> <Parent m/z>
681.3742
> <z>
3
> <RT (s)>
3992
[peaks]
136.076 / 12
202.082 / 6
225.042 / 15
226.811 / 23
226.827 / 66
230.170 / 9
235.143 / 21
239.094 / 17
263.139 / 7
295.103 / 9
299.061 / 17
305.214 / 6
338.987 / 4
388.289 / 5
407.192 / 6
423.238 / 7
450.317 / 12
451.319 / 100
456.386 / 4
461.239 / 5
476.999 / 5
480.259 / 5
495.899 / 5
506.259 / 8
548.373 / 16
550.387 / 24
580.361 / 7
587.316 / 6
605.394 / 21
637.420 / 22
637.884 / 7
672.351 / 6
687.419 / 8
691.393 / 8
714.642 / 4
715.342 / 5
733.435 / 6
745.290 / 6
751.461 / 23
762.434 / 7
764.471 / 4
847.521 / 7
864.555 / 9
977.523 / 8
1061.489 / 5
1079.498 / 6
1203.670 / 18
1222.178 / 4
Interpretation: VYSGVVNSGDTVLNSVK(+304.21) [firm, 99%]
Chemical formula: C83[13C]7H149N21[15N]2O30
Theoretical neutral mass: 2041.1016 Da
Explained intensity: 42%
Cleavages seen: 8 of 16
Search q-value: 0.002
Measured neutral mass: 2041.101 Da
Order not shown by the fragments: V1-Y2, S3-G4, V6-T11, V12-L13
Matched peaks: Imm-Y at 136.08; int. NS at 202.08; a2 at 235.14; b2 at 263.14; tag ion at 305.21; b4 at 407.19; y1 at 451.32; b5 at 506.26; y2 at 550.39; b6-H2O at 587.32; y3 at 637.42; y4 at 751.46; y5-NH3 at 847.52; b11-H2O at 1061.49; b11 at 1079.50

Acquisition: The protease used was trypsin. The spectra were recorded on Orbitrap Fusion Lumos.